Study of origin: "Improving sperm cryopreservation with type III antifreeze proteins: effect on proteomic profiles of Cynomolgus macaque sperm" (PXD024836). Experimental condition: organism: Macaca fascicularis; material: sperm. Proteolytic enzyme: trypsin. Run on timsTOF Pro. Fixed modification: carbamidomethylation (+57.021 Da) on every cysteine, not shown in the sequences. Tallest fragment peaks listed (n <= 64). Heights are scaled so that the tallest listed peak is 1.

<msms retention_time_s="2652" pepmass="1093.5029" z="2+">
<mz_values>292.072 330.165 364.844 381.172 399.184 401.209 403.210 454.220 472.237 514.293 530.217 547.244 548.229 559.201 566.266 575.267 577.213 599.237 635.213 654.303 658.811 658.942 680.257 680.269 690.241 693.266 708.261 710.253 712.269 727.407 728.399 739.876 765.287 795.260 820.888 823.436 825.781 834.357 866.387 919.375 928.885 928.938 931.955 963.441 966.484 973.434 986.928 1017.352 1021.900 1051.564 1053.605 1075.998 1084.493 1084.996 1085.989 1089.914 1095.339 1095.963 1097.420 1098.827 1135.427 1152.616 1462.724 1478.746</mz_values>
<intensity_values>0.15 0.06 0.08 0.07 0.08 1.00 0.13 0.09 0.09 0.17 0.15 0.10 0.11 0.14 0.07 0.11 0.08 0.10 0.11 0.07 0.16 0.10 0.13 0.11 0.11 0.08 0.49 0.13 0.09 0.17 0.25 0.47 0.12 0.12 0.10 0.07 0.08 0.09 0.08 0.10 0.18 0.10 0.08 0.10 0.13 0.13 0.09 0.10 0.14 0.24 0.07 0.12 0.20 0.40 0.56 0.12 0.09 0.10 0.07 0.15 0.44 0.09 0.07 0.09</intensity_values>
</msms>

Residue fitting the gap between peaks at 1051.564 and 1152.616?
A difference of 101.052 is observed; it matches threonine (T), residue mass 101.048.

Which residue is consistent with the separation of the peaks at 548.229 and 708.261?
The residue matching the gap of 160.032 is cysteine (C) with carbamidomethylation, residue mass 160.031.

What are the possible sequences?
ELSSMCPNDTPQVNVLPER [99%]

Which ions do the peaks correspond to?
y3 at 401.209; y4 at 514.293; y6 at 727.407; y9 at 1051.564; y10 at 1152.616; y13 at 1478.746; y13++ at 739.876; y16++ at 928.938; b3 at 330.165; b5 at 548.229; b6 at 708.261; b8 at 919.375; b10 at 1135.427; y17-H2O++ at 963.441; b4-H2O at 399.184; b5-H2O at 530.217; b6-H2O at 690.241; b9-NH3 at 1017.352; a6 at 680.269; parent-H2O++ at 1084.493; parent-NH3++ at 1084.996

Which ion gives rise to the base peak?
What appears at m/z 401.209 is y3, namely the last 3 residues (PER), charge 1+.

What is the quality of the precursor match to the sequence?
The calculated m/z comes out at 1093.5145, for an error of -10.6 ppm.

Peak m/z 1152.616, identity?
The identity of the m/z 1152.616 peak is y10: the last 10 residues (TPQVNVLPER), charge 1+.